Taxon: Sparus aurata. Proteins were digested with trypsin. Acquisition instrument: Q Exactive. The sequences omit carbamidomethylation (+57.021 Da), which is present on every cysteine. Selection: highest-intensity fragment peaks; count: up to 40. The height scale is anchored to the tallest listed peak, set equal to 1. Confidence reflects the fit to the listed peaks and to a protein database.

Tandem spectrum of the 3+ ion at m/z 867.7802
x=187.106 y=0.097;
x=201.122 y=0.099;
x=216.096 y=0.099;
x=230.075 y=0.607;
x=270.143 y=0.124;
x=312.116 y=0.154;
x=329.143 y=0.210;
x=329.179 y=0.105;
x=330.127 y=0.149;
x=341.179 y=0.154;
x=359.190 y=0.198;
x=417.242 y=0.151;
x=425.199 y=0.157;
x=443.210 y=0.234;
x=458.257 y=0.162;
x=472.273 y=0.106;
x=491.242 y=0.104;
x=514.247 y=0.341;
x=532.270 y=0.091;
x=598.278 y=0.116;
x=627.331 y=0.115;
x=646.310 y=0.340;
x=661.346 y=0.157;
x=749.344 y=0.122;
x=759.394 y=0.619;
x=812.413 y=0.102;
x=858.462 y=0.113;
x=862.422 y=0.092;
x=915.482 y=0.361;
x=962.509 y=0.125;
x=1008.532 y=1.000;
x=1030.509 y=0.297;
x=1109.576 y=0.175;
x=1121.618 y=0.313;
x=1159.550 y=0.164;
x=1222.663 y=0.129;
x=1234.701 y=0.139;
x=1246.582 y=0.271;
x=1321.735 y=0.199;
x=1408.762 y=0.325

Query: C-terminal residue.
It is arginine (R).

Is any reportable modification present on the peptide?
No modifications to list.

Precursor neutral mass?
It is 2600.319 Da, since (m/z − 1.00728) × 3 gives that value.

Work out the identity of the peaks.
- 417.242: y3+
- 532.270: y4+
- 646.310: y5+
- 759.394: y6+
- 858.462: y7+
- 915.482: y8+
- 1030.509: y9+
- 1159.550: y10+
- 1246.582: y11+
- 187.106: b2+
- 359.190: b4+
- 458.257: b5+
- 270.143: b3-H2O+
- 341.179: b4-H2O+
- 329.179: internal-ISQ

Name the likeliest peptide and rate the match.
VSTAVISQLLDDLSEDGVLNDLER
Reliability: 0.99